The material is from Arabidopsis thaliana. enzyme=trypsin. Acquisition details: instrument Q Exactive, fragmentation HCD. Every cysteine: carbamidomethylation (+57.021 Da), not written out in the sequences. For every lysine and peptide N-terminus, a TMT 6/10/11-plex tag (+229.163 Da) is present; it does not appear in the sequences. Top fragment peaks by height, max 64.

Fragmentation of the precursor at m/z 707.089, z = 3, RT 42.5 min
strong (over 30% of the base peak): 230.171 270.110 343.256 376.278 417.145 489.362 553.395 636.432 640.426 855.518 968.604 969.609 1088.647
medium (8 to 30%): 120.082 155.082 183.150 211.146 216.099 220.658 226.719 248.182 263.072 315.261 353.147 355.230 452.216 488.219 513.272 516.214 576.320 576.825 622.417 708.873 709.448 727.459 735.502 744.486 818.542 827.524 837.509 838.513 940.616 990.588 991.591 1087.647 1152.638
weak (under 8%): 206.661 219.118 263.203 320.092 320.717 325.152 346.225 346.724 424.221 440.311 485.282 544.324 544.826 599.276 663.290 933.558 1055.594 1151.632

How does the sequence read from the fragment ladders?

With m/z 707.089 and charge 3+, the precursor has a neutral mass of 2118.245 Da.

We read the y series from the C-terminus, starting from water plus a proton (19.018):
y1 376.278: +357.260 = K(+229.16)
y2 489.362: +113.084 = L/I
y3 636.432: +147.070 = F
y4 735.502: +99.070 = V
y? 1151.632: +416.130 = a gap (residues unknown)
The last y ion falls 967.62 short of MH+, which corresponds to a gap (residues unknown)

In the b series, reading runs from the N-terminus and begins at a proton (1.007):
b1 343.256: +342.249 = L/I with the terminal +229.16
b2 440.311: +97.055 = P
b3 553.395: +113.084 = L/I
b4 640.426: +87.031 = S
b5 727.459: +87.033 = S
b6 855.518: +128.059 = Q
b7 968.604: +113.086 = L/I

Result: LPLSSQL<416.130>VFLK, incomplete where a mass is shown. L = Leu or Ile.

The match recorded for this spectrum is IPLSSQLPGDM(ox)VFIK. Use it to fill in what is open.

PGDM(ox) accounts for the 416.130 gap (calc. 416.137).
Its calculated mass is 2118.216 Da, and the precursor gives 2118.245.

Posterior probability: 99%
Ion assignments:
y1: 376.278
y2: 489.362
y3: 636.432
y4: 735.502
y8: 1151.632
y8++: 576.320
b1: 343.256
b2: 440.311
b3: 553.395
b4: 640.426
b5: 727.459
b6: 855.518
b7: 968.604
y5-CH4SO: 818.542
y6-CH4SO: 933.558
y7-CH4SO: 990.588
y8-CH4SO: 1087.647
y8-CH4SO++: 544.324
b4-H2O: 622.417
b5-H2O: 709.448
b6-H2O: 837.509
a1: 315.261
a6: 827.524
a7: 940.616
int PG: 155.082
int PL-CO: 183.150
int PL: 211.146
int SQ: 216.099
int DM(ox): 263.072
int PGD: 270.110
int GDM(ox): 320.092
int PGDM(ox): 417.145
int PLSSQ: 513.272
int PGDM(ox)V: 516.214
int PGDM(ox)VF: 663.290
immonium F: 120.082
intact tag: 230.171
y8-CH4SO++ iso1: 544.826
b6-H2O iso1: 838.513
b7 iso1: 969.609
y7-CH4SO iso1: 991.591